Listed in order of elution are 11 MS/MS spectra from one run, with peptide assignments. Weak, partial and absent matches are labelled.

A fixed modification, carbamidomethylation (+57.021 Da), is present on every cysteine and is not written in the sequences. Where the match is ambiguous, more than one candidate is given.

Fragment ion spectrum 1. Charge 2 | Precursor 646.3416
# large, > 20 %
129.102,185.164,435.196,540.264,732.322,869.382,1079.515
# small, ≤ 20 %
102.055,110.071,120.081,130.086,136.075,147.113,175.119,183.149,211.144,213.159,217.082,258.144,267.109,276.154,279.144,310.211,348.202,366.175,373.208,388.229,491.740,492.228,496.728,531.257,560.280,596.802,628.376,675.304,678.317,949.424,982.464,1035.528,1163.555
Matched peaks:
y1 +R: 175.119
y3 +NV: 388.229
y5 +GN(deam): 560.280
y6 +D: 675.304
y7 +G: 732.322
y8 +H: 869.382
y8++: 435.196
y9 +I: 982.464
y9++: 491.740
y10 +P: 1079.515
y10++: 540.264
y11++ +L: 596.802
b2 +VL: 213.159
b3 +P: 310.211
y10-H2O++: 531.257
a2: 185.164
LP-CO internal: 183.149
LP internal: 211.144
PIH internal: 348.202
H immonium: 110.071
Plausible peptides:
  VLPIHGDGN(deam)NVR	95%
Monoisotopic mass: 1290.6680 Da
Backbone bonds with an ion: 9 of 11
From protein: UDP-glucose 4,6-dehydratase (AXG93_4666s1170, A0A176W4M3)

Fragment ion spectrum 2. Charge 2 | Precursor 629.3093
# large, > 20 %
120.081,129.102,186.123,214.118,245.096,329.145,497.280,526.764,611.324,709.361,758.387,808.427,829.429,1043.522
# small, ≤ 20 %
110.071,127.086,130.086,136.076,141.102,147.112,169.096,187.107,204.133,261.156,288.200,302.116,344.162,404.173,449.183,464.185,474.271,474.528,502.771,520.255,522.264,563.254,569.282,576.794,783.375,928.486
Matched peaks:
y1 +K: 147.112
y5: 497.280
y7 +PD: 709.361
y8 +V: 808.427
y10++ +PM(ox): 526.764
b4: 449.183
y1-H2O: 129.102
y1-NH3: 130.086
GPM(ox) internal: 302.116
PM(ox)V internal: 344.162
PDGGH internal: 464.185
PDGGHV internal: 563.254
H immonium: 110.071
F immonium: 120.081
Plausible peptides:
  FGPM(ox)VPDGGHVK picked at isotope +1	85%
Monoisotopic mass: 1255.6019 Da
Backbone bonds with an ion: 5 of 11
From protein: Bet v I/Major latex protein domain-containing protein (AXG93_4776s1180, A0A176VS91)

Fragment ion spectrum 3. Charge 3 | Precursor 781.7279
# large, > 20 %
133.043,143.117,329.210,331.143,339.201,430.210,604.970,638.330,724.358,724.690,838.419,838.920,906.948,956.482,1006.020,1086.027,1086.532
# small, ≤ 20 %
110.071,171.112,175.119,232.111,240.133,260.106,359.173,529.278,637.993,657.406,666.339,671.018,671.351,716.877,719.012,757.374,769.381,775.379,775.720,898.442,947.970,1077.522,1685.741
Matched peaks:
y1 +R: 175.119
y6++: 329.210
y14++: 716.877
y16++ +NE: 838.419
y17++ +H: 906.948
y18++ +V: 956.482
y19++ +V: 1006.020
y19+++: 671.018
y20++ +C: 1086.027
y20+++: 724.358
y21+++ +V: 757.374
b2 +AV: 171.112
b3 +C: 331.143
b4 +V: 430.210
b5 +V: 529.278
b6 +H: 666.339
y17-NH3++: 898.442
y18-NH3++: 947.970
y20-NH3++: 1077.522
a2: 143.117
prec-NH3+++: 775.379
VC-CO internal: 232.111
VC internal: 260.106
VCV internal: 359.173
H immonium: 110.071
C(cam) immonium: 133.043
y19+++ isotope: 671.351
y20+++ isotope: 724.690
prec-NH3+++ isotope: 775.720
y16++ isotope: 838.920
y20++ isotope: 1086.532
Plausible peptides:
  AVCVVHNETSTGVTNDIGGVRR picked at isotope +2	90%
Monoisotopic mass: 2340.1604 Da
Backbone bonds with an ion: 9 of 21
From protein: alanine--glyoxylate transaminase (Mp_1g21010, A0AAF6ASH8)

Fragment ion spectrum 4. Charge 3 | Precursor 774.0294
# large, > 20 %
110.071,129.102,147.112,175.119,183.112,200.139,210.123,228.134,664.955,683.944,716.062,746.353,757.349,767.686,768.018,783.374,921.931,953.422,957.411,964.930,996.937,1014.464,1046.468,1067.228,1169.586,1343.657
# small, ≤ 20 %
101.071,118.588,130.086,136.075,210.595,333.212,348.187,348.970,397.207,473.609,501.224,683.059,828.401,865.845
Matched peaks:
y1 +K: 147.112
y3 +SV: 333.212
y7: 757.349
y9 +EA: 957.411
y11 +VI: 1169.586
y17++: 953.422
y18++ +S: 996.937
y19++ +V: 1046.468
b2 +QV: 228.134
b13++: 746.353
y1-H2O: 129.102
y1-NH3: 130.086
b2-H2O: 210.123
b4-NH3: 397.207
a1: 101.071
a2: 200.139
prec-H2O+++: 767.686
prec-NH3+++: 768.018
H immonium: 110.071
Y immonium: 136.075
Plausible peptides:
  QVVSGTMYHM(ox)VIEAHGDDSVK picked at isotope +1	50%
  QVVSGTM(ox)YHMVIEAHGDDSVK picked at isotope +1	35%
These differ only in where the modification sits.

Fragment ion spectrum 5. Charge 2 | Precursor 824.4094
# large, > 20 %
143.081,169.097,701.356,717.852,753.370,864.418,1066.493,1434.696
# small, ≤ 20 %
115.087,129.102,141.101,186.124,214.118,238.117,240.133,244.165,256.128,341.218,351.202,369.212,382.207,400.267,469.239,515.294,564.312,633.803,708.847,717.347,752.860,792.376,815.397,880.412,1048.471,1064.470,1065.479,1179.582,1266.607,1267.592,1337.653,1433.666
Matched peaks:
y2 +PK: 244.165
y3 +R: 400.267
y4 +D: 515.294
y6 +GE: 701.356
y7 +Y: 864.418
y8 +W(ox): 1066.493
y9 +I: 1179.582
y10 +S: 1266.607
y10++: 633.803
y11 +A: 1337.653
y12 +P: 1434.696
y12++: 717.852
y13++ +A: 753.370
b2 +AA: 143.081
b3 +A: 214.118
b5 +PA: 382.207
b6 +S: 469.239
y1-H2O: 129.102
y12-H2O++: 708.847
b7-H2O: 564.312
a2: 115.087
a3: 186.124
prec-H2O++: 815.397
AP-CO internal: 141.101
AP internal: 169.097
PAS-H2O internal: 238.117
AAP internal: 240.133
PAS internal: 256.128
PASI internal: 369.212
Plausible peptides:
  AAAPASIW(ox)YGEDRPK	70%

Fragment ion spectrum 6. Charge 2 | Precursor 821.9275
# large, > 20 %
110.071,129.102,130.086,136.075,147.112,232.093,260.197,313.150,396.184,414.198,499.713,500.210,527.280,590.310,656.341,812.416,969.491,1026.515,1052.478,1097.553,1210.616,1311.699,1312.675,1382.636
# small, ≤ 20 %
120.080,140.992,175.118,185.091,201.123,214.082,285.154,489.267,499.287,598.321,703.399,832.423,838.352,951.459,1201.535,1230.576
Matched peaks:
y1 +K: 147.112
y2 +I: 260.197
y5 +GGD: 489.267
y6 +T: 590.310
y7 +L: 703.399
y9 +HE: 969.491
y10 +G: 1026.515
y11 +A: 1097.553
y13 +TI: 1311.699
y13++: 656.341
b3 +SGS: 232.093
b13: 1210.616
b15 +GD: 1382.636
y1-H2O: 129.102
y1-NH3: 130.086
b3-H2O: 214.082
b4-H2O: 313.150
b5-H2O: 414.198
b6-H2O: 527.280
b7-H2O: 598.321
prec-H2O++: 812.416
VT internal: 201.123
H immonium: 110.071
Plausible peptides:
  SGSVTIAGHELTGGDIK picked at isotope +1	99%
Monoisotopic mass: 1640.8370 Da
Backbone bonds with an ion: 11 of 16

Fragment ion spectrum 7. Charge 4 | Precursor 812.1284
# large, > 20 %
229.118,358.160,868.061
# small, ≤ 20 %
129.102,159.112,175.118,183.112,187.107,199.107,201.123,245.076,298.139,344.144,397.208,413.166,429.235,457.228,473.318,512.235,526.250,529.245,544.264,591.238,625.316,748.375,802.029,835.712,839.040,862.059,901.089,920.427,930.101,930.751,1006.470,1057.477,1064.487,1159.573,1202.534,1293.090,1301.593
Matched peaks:
y1 +R: 175.118
y4 +GLK: 473.318
y6 +CD: 748.375
y8 +GD: 920.427
y9 +H: 1057.477
y9++: 529.245
y18++: 1006.470
y22++: 1202.534
y22+++: 802.029
y23+++ +T: 835.712
y24++ +P: 1301.593
y24+++: 868.061
y25+++ +V: 901.089
y26+++ +S: 930.101
b2 +ID: 229.118
b3 +E: 358.160
b4 +V: 457.228
b5 +S: 544.264
y24-NH3++: 1293.090
b5-H2O: 526.250
b6-H2O: 625.316
a2: 201.123
a4: 429.235
VS-CO internal: 159.112
VS internal: 187.107
PT internal: 199.107
DE internal: 245.076
DEV internal: 344.144
PTGGYD internal: 591.238
Plausible peptides:
  IDEVSVPTGGYDHNYVLGGVDHGDCDGLKR picked at isotope +1	90%
Monoisotopic mass: 3243.4891 Da
Backbone bonds with an ion: 13 of 29

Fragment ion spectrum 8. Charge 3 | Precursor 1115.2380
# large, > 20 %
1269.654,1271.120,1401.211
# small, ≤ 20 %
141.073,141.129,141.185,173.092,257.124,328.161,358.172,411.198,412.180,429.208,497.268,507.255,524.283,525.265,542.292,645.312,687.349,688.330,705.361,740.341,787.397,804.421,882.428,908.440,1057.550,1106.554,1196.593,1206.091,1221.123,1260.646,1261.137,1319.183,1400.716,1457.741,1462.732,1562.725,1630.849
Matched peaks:
y7: 882.428
y14: 1630.849
y22++: 1221.123
y23++ +P: 1269.654
y24++ +V: 1319.183
y25++ +Y: 1400.716
b2 +TA: 173.092
b4 +AN: 358.172
b5 +A: 429.208
b6 +I: 542.292
b7 +Y: 705.361
b8 +V: 804.421
y23-H2O++: 1260.646
y23-NH3++: 1261.137
b5-H2O: 411.198
b5-NH3: 412.180
b6-H2O: 524.283
b6-NH3: 525.265
b7-H2O: 687.349
b7-NH3: 688.330
b8-NH3: 787.397
QQ internal: 257.124
AQQ internal: 328.161
y25++ isotope: 1401.211
Plausible peptides:
  TAANAIYVPPAQQGTIDLQSGILHAEEKDYK picked at isotope +2	90%
Monoisotopic mass: 3340.6939 Da
Backbone bonds with an ion: 9 of 30

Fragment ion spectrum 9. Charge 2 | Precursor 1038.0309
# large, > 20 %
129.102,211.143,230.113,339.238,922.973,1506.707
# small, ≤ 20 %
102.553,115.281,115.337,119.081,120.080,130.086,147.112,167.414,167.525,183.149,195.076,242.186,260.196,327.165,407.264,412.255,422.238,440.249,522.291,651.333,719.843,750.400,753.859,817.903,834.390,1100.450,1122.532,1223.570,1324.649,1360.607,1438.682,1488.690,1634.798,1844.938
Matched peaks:
y1 +K: 147.112
y2 +I: 260.196
y3 +F: 407.264
y4 +D: 522.291
y5 +E: 651.333
y6 +V: 750.400
y9 +EQD: 1122.532
y10 +T: 1223.570
y12 +PW: 1506.707
y12++: 753.859
y13 +K: 1634.798
y13++: 817.903
y15 +PL: 1844.938
y15++: 922.973
b2 +TQ: 230.113
b3 +P: 327.165
b4 +L: 440.249
b11: 1324.649
b14++ +VED: 834.390
y1-H2O: 129.102
y1-NH3: 130.086
y2-H2O: 242.186
y12-H2O: 1488.690
b4-H2O: 422.238
a4: 412.255
PL-CO internal: 183.149
PL internal: 211.143
PLK internal: 339.238
F immonium: 120.080
Plausible peptides:
  TQPLKPWTEQDVEDFIK picked at isotope +1	99%
Monoisotopic mass: 2073.0419 Da
Backbone bonds with an ion: 12 of 16
From protein: Succinate dehydrogenase subunit 6, mitochondrial (AXG93_868s1560, A0A176VL72)

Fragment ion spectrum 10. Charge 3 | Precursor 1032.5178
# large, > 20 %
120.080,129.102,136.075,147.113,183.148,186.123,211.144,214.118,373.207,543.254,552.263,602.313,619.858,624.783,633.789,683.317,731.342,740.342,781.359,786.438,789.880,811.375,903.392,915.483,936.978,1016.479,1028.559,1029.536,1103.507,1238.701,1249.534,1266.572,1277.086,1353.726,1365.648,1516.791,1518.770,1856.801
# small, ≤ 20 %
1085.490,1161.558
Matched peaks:
y1 +K: 147.113
y3 +PE: 373.207
y5 +TQ: 602.313
y7 +AI: 786.438
y8 +E: 915.483
y9 +L: 1028.559
y11 +PL: 1238.701
y11++: 619.858
y12 +D: 1353.726
y13 +Y: 1516.791
b7: 903.392
b8 +L: 1016.479
b9 +S: 1103.507
b9++: 552.263
b10 +Y: 1266.572
b10++: 633.789
b11 +V: 1365.648
b11++: 683.317
b12++ +N: 740.342
b13++ +V: 789.880
y1-H2O: 129.102
b9-H2O: 1085.490
b9-H2O++: 543.254
b10-NH3: 1249.534
b10-H2O++: 624.783
b12-H2O++: 731.342
b13-NH3++: 781.359
PL-CO internal: 183.148
VN-CO internal: 186.123
PL internal: 211.144
VN internal: 214.118
Y immonium: 136.075
Plausible peptides:
  QQRPDYDLSYVNVYDPLLEAITQPEK picked at isotope +1	99%
Monoisotopic mass: 3093.5295 Da
Backbone bonds with an ion: 15 of 25
From protein: GDSL esterase/lipase (AXG93_1154s1020, A0A176WR89)

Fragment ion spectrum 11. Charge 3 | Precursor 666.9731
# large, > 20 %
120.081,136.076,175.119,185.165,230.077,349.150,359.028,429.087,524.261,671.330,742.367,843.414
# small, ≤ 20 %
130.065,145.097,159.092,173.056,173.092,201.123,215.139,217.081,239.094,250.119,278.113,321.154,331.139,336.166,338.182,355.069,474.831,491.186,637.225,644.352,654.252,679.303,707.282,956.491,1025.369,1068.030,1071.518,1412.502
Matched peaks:
y1 +R: 175.119
y2 +Y: 338.182
y3 +W: 524.261
y4 +F: 671.330
y4++: 336.166
y5 +A: 742.367
y6 +T: 843.414
y7 +L: 956.491
y8 +D: 1071.518
b2 +DG: 173.056
b3 +G: 230.077
b5 +FN: 491.186
b6 +Y: 654.252
y2-NH3: 321.154
b6-NH3: 637.225
b7-H2O: 707.282
AT-CO internal: 145.097
AT internal: 173.092
LT internal: 215.139
TD internal: 217.081
NY-CO internal: 250.119
NY internal: 278.113
NYA internal: 349.150
F immonium: 120.081
Y immonium: 136.076
W immonium: 159.092
Plausible peptides:
  DGGFNYATTDLTAFWYR picked at isotope +1	99%
Monoisotopic mass: 1996.8955 Da
Backbone bonds with an ion: 12 of 16
From protein: arginine--tRNA ligase (AXG93_3459s1170, A0A176W4C6)

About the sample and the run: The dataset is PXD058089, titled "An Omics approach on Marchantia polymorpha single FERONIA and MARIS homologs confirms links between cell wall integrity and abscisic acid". Sample species: Marchantia polymorpha. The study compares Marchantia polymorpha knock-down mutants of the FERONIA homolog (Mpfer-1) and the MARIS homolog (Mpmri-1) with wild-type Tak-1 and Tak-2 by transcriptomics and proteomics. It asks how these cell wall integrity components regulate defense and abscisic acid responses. The sample: run type: fraction series; material: thallus with rhizoids; pooled conditions: Tak-1, Tak-2, Mpfer-1, Mpmri-1; extract: strong cation exchange fractionation; fraction: SCX fraction 8. Protease for the digest: trypsin. Instrument used: Q Exactive Plus. Fragmentation used: HCD.